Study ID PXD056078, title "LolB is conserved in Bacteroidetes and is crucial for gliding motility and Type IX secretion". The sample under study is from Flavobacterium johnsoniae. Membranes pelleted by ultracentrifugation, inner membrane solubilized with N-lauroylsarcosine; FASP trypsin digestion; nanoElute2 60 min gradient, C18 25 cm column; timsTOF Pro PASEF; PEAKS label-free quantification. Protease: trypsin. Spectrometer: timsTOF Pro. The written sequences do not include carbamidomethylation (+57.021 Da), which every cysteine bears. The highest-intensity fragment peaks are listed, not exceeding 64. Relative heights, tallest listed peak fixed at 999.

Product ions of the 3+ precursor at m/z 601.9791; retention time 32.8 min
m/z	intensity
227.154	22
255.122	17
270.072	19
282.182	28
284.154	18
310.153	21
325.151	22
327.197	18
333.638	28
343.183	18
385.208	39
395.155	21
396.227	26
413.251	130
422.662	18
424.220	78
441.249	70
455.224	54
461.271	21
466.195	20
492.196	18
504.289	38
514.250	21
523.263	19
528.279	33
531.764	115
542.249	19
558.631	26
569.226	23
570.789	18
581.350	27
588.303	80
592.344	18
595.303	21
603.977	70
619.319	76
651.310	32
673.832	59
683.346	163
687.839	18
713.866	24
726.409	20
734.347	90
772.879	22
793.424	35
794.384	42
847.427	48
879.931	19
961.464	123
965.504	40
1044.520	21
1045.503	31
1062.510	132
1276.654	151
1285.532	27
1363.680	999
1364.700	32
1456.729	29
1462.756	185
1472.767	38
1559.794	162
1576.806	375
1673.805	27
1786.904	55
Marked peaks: 504.29 y(4), 619.32 y(5), 734.35 y(6), 847.43 y(7), 424.22 y(7)++, 961.46 y(8), 1062.51 y(9), 531.76 y(9)++, 588.30 y(10)++, 1276.65 y(11), 1363.68 y(12), 1462.76 y(13), 1576.81 y(14), 441.25 b(5), 528.28 b(6), 1044.52 y(9)-H2O, 1045.50 y(9)-NH3, 673.83 y(12)-NH3++, 1559.79 y(14)-NH3, 325.15 b(4)-NH3, 413.25 a(5)
Leading candidate: GGLNVSTLTNIDDNRSK
Posterior probability: 0.99
Molecular formula: C73H126N24O29
Error: +1.8 ppm
Matched intensity: 70%
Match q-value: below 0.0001
Protein's organism: Flavobacterium johnsoniae
Precursor neutral mass: 1802.915 Da
Residues whose order the peaks leave open: G1-L3, N14-K17